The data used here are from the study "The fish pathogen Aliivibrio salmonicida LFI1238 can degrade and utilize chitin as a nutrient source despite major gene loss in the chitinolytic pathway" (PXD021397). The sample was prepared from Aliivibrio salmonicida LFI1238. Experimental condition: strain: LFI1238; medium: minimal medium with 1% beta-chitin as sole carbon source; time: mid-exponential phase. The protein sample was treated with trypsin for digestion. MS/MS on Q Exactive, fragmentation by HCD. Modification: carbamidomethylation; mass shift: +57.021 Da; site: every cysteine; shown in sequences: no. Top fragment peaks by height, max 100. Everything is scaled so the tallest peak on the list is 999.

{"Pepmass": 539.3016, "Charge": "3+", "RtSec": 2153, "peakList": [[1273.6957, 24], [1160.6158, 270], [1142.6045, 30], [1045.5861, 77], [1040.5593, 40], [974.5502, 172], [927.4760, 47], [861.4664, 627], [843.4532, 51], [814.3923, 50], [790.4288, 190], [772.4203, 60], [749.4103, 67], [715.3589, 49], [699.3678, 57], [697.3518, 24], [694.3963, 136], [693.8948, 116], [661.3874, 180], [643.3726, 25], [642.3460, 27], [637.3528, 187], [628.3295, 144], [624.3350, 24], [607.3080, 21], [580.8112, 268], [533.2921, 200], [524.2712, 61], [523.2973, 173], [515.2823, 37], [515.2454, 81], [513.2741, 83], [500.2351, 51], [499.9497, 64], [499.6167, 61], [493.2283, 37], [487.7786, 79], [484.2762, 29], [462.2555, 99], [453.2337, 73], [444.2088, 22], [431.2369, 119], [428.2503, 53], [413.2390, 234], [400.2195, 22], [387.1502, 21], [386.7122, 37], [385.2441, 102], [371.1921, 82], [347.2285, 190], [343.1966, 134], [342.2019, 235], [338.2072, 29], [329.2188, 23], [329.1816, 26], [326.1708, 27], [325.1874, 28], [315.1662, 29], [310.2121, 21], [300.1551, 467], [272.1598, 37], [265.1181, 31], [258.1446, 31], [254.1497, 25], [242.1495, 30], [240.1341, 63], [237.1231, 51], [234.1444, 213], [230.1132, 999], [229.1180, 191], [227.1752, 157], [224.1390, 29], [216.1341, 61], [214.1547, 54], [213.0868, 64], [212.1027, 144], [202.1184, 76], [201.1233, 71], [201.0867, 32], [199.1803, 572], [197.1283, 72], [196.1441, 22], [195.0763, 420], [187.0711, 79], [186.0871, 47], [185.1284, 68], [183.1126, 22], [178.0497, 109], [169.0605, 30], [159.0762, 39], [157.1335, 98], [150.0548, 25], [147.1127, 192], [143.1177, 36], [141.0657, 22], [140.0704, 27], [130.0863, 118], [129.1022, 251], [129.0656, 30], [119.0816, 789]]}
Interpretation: TQLIDAIAEKADLSK
Estimated confidence: near certain
Modifications: none; Formula: C70H122N18O25; Explained intensity: 74%; Cleavages seen: 13 of 14; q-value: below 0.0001; From protein: DNA-binding protein HU-alpha (hupA, B6ENB2); Residues: 4-18; Species: Aliivibrio salmonicida; Observed mass: 1614.883 Da; Stretches of unproven order: T1-Q2
Fragment assignments: y1-H2O 129.1022; y1-NH3 130.0863; y1 147.1127; internal AI-CO 157.1335; internal DA-CO 159.0762; internal LS-H2O 183.1126; internal AI 185.1284; internal DA 187.0711; internal LI-CO 199.1803; internal AE 201.0867; internal LS 201.1233; a2 202.1184; b2-H2O 212.1027; b2-NH3 213.0868; internal QL-CO 214.1547; y2-H2O 216.1341; internal LI 227.1752; internal ID 229.1180; b2 230.1132; y2 234.1444; internal QL 242.1495; y5-H2O++ 258.1446; internal IDA 300.1551; internal KAD 315.1662; b3-H2O 325.1874; b3-NH3 326.1708; internal AEK 329.1816; y3-H2O 329.2188; internal LID 342.2019; b3 343.1966; y3 347.2285; internal DAIA 371.1921; y7-H2O++ 386.7122; internal AEKA 400.2195; internal LIDA 413.2390; internal KADL 428.2503; y8++ 431.2369; internal EKAD 444.2088; y4 462.2555; y9++ 487.7786; y5-H2O 515.2823; y10++ 523.2973; y5 533.2921; y11++ 580.8112; b6-H2O 624.3350; y12++ 637.3528; b6 642.3460; y6-H2O 643.3726; y6 661.3874; y13++ 693.8948; y13++ iso1 694.3963; y14-NH3++ 749.4103; y7-H2O 772.4203; y7 790.4288; y8-H2O 843.4532; y8 861.4664; y9 974.5502; y10 1045.5861; y11-H2O 1142.6045; y11 1160.6158; y12 1273.6957